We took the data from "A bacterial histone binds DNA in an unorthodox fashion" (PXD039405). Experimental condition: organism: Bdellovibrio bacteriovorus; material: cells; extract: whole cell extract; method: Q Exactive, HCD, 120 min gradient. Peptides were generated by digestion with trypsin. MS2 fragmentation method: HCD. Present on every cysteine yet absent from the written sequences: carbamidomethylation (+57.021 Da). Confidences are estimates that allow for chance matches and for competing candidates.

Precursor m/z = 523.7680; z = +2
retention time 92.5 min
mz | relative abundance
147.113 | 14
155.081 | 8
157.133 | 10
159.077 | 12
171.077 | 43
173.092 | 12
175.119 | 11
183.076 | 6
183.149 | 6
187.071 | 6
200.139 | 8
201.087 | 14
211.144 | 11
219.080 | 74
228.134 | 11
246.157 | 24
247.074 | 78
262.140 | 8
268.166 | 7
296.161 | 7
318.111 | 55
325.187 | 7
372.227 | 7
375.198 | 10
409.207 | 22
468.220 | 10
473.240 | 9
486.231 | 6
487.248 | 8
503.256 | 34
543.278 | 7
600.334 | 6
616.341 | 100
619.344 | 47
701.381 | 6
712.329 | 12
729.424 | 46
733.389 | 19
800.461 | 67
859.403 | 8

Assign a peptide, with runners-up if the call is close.
1. DMAILQEAR: very strong, 99%

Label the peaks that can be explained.
ion	m/z
int. EA-CO	173.092
y(1)	175.119
int. EA-H2O	183.076
int. EA	201.087
a(2)	219.080
y(2)	246.157
b(2)	247.074
b(3)	318.111
y(3)	375.198
y(4)-NH3	486.231
y(4)	503.256
y(5)	616.341
y(6)	729.424
y(7)	800.461

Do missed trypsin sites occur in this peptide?
None were missed.